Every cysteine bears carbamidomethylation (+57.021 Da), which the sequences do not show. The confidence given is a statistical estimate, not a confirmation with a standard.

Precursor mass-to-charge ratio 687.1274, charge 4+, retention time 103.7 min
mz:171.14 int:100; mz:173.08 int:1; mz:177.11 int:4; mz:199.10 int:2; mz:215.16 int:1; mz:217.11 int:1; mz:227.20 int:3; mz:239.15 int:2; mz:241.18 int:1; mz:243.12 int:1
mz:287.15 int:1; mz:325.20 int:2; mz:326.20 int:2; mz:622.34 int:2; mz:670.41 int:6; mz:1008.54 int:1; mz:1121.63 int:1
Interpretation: (-17.03)-QVIAVARTADLVLMMLDATKPNVHR
Estimated confidence: tentative, 60%
Observed mass: 2744.480 Da
Annotated peaks: 622.34 -> y5, 1008.54 -> b10, 1121.63 -> b11

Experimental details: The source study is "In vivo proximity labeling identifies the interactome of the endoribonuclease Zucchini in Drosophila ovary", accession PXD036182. Source species: Drosophila melanogaster. Proteolysis was carried out with trypsin. Tandem mass spectra were obtained on Orbitrap Eclipse by means of HCD fragmentation.